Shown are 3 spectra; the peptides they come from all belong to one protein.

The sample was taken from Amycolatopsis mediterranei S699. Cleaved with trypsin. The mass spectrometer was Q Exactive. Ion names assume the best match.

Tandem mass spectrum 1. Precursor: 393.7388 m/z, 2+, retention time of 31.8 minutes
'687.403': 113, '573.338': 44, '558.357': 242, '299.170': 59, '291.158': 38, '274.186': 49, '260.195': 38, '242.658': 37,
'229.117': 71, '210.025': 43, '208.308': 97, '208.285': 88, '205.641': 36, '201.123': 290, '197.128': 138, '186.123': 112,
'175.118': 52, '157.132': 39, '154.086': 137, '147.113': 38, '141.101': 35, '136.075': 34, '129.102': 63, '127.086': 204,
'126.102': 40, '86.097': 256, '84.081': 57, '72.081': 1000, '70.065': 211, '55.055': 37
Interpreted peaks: 147.113 is y(1) +K | 260.195 is y(2) +L | 558.357 is y(5) +GLQ | 687.403 is y(6) +E | 229.117 is b(2) +VE | 129.102 is y(1)-18 | 242.658 is y(4)-17^2+ | 201.123 is a(2) | 299.170 is int(GLQ) | 72.081 is imm V | 84.081 is imm K-17 | 86.097 is imm L/I
Putative peptide: VEGLQLK 90%

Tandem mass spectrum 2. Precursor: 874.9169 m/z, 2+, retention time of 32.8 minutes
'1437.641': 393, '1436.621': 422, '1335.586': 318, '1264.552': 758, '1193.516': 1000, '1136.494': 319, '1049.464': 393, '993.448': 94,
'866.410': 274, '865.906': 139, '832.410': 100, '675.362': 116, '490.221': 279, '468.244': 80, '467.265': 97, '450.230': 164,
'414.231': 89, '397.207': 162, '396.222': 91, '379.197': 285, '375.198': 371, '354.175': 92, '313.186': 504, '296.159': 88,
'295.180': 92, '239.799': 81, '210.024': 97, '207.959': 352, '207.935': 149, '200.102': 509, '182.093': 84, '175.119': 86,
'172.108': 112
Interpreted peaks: 175.119 is y(1) +R | 375.198 is y(3) +AE | 490.221 is y(4) +D | 832.410 is y(8) | 1049.464 is y(10) +GC(cam) | 1136.494 is y(11) +S | 1193.516 is y(12) +G | 1264.552 is y(13) +A | 1335.586 is y(14) +A | 1436.621 is y(15) +T | 200.102 is b(2) +QA | 313.186 is b(3) +I | 414.231 is b(4) +T | 182.093 is b(2)-18 | 295.180 is b(3)-18 | 296.159 is b(3)-17 | 396.222 is b(4)-18 | 397.207 is b(4)-17 | 467.265 is b(5)-18 | 468.244 is b(5)-17 | 172.108 is a(2) | 865.906 is precursor-18^2+ | 866.410 is precursor-17^2+
Putative peptide: QAITAAGSGC(cam)SAAIDAER 99%

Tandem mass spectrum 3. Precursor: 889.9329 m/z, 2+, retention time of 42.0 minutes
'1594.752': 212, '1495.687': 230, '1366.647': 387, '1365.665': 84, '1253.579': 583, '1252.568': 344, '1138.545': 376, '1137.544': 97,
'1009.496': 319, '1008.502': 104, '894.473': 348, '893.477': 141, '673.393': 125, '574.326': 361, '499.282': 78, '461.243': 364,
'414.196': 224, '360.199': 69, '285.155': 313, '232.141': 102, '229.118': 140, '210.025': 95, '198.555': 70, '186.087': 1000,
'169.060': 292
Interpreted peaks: 232.141 is y(2) +GR | 360.199 is y(3) +Q | 461.243 is y(4) +T | 574.326 is y(5) +L | 673.393 is y(6) +V | 893.477 is y(8) +GY | 1008.502 is y(9) +D | 1137.544 is y(10) +E | 1252.568 is y(11) +D | 1365.665 is y(12) +L | 186.087 is b(2) +GQ | 285.155 is b(3) +V | 414.196 is b(4) +E | 169.060 is b(2)-17 | 229.118 is int(VE)
Putative peptide: GQVELDEDGYVLTQGR 99%

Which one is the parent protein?
Thioredoxin reductase (RAM_47960, A0A9R0P8I3).

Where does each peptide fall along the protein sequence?
VEGLQLK (181-187), GQVELDEDGYVLTQGR (217-232), QAITAAGSGCSAAIDAER (254-271).

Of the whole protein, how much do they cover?
Coverage: 41 of 297 residues, 14%.